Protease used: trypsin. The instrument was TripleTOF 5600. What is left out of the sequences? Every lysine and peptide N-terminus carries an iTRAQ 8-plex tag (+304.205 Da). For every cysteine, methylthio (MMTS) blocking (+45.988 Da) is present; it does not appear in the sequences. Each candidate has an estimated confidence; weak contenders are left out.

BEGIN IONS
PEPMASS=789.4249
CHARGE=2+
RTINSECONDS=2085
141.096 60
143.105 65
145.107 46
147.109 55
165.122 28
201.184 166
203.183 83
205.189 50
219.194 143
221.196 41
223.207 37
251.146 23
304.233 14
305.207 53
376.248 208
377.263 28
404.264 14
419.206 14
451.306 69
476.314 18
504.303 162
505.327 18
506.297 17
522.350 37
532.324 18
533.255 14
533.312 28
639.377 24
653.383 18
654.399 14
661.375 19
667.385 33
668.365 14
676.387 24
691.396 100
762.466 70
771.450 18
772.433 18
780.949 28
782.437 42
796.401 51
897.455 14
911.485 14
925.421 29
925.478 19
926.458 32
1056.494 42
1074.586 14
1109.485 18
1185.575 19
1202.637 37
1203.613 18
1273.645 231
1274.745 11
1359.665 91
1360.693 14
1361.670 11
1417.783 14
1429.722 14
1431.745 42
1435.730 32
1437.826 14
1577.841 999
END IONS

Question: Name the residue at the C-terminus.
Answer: Lysine, i.e. K.

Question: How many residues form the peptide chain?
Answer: Its length is 8 residues.

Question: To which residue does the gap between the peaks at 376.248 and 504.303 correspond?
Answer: They sit 128.055 apart, and that matches glutamine (Q) (residue mass 128.059).

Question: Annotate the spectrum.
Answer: y2 at 522.350, y3 at 653.383, y4 at 782.437, y5 at 911.485, b1 at 376.248, b2 at 504.303, b4 at 796.401, b6 at 1056.494, y2-NH3 at 505.327, y7-NH3 at 1185.575, a2 at 476.314, a3 at 639.377, precursor at 1577.841

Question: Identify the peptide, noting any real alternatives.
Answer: AQYEEMAK
Estimated probability: 0.99
Close rivals: -

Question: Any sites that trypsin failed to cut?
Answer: No site was missed.

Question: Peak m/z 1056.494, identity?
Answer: m/z 1056.494 is b6: the first 6 residues (AQYEEM), charge 1+.